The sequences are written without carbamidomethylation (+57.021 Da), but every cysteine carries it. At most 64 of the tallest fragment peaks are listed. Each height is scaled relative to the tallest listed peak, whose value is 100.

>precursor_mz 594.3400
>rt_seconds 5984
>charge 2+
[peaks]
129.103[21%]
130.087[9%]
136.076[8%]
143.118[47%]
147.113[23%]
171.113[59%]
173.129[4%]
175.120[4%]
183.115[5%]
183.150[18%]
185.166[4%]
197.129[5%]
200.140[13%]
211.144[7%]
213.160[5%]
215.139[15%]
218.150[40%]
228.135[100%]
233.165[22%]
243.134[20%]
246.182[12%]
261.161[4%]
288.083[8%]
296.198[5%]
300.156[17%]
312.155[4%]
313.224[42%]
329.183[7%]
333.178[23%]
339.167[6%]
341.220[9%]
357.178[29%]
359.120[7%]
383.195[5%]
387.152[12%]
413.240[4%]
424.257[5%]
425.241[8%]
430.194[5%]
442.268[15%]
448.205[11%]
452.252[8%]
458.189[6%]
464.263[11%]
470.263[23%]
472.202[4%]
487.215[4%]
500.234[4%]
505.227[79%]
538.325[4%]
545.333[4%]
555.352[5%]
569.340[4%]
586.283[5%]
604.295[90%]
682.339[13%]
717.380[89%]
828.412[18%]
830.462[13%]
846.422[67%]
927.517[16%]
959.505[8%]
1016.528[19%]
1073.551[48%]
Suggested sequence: FLPLGDALDVK, 0.99
Modified residues: none
Elemental formula: C56H90N12O16
Theoretical neutral mass: 1186.6598 Da
Bonds covered: 6 of 10
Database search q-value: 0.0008
Precursor neutral mass: 1186.665 Da
Stretches of unproven order: F1-L2, G5-D6, A7-D9
Ions assigned: 147.113 = y1 +K | 246.182 = y2 +V | 545.333 = y5 +ALD | 717.380 = y7 +GD | 830.462 = y8 +L | 927.517 = y9 +P | 464.263 = y9++ | 261.161 = b2 +FL | 129.103 = y1-H2O | 130.087 = y1-NH3 | 233.165 = a2

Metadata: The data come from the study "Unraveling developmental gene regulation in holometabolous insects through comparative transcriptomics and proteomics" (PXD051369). The sample was taken from Bombyx mori. Experimental condition: material: whole animal; time: pupa, day 3 post-pupation; stage: pupa. The enzyme used for digestion was trypsin. The instrument in this experiment was Orbitrap Exploris 480; ions were fragmented by HCD.